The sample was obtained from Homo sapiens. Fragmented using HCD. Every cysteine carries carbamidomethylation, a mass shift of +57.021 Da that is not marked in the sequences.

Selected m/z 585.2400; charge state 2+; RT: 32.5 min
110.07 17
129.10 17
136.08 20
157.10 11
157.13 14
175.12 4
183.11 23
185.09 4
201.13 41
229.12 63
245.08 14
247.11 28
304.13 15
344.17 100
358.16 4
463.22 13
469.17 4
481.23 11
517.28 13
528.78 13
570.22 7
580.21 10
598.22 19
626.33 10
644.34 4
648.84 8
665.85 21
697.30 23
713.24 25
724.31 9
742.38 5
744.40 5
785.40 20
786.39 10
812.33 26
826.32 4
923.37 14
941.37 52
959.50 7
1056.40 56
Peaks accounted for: {"y2 +PM": 247.11, "y3 +P": 344.17, "y4 +H": 481.23, "y6 +SE": 697.30, "y7 +D": 812.33, "y8 +E": 941.37, "y9 +D": 1056.40, "b2 +LD": 229.12, "b3 +E": 358.16, "b7": 826.32, "y4-H2O": 463.22, "a2": 201.13, "int(DE)": 245.08, "int(DSEH)": 469.17, "Imm-H": 110.07}
Proposed sequence: LDEDSEHPPM
Match confidence: probable
Modifications: none
Precursor error: -4.4 ppm
Bond coverage: 7 of 9
Protein match: WD repeat domain phosphoinositide-interacting protein 2 (WIPI2, Q9Y4P8)
Species: Homo sapiens
Measured neutral mass: 1168.465 Da